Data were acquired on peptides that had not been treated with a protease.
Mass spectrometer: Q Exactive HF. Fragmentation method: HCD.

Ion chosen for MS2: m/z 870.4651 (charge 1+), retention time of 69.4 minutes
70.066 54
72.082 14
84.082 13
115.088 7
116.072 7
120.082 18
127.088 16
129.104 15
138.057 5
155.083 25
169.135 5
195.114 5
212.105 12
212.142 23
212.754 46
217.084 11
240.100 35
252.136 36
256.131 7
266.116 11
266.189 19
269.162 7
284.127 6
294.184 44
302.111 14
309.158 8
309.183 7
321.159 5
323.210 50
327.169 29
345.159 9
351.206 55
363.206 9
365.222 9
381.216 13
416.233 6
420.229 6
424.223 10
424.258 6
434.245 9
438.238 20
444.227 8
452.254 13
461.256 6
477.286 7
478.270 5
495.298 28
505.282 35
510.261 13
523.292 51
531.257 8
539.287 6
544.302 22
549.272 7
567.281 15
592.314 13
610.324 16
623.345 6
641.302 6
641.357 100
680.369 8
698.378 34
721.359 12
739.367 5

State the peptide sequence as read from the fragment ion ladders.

The precursor ion at m/z 870.4651 carries charge 1+, so its neutral mass is 869.458 Da.

Beginning at water plus a proton (19.018), read the y ions from the C-terminus:
y ion 544.302: +525.284 = a gap, left open
y ion 641.357: +97.055 = P
y ion 698.378: +57.021 = G
How far from the last y ion to MH+? 172.09 = a gap that fits A + T (order open)

From the N-terminus, the b series, with one proton (1.007) as its origin:
b ion 327.169: +326.162 = a gap, left open
b ion 424.223: +97.054 = P
b ion 523.292: +99.069 = V
b ion 610.324: +87.032 = S
b ion 739.367: +129.043 = E
Spacing between the final b ion and MH+ minus water: 113.09 = L/I

That gives (172.09 Da)GPPVSEL; these steps do not settle the rest. Mass does not tell L from I, so L stands for either.

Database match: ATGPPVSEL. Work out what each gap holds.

AT accounts for the 172.09 gap (calc. 172.085).
Calculated mass 869.449 Da; observed 869.458 Da.

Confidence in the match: 0.99
Interpreted peaks:
m/z 70.07: P immonium
m/z 72.08: V immonium
m/z 252.14: int GPP
m/z 256.13: int TGP
m/z 294.18: int PPV
m/z 309.16: b(4)-H2O
m/z 327.17: b(4)
m/z 351.21: int GPPV
m/z 381.22: int PPVS
m/z 424.22: b(5)
m/z 495.30: a(6)
m/z 505.28: b(6)-H2O
m/z 510.26: int PPVSE
m/z 523.29: b(6)
m/z 544.30: y(5)
m/z 592.31: b(7)-H2O
m/z 610.32: b(7)
m/z 623.35: y(6)-H2O
m/z 641.36: y(6)
m/z 680.37: y(7)-H2O
m/z 698.38: y(7)
m/z 721.36: b(8)-H2O
m/z 739.37: b(8)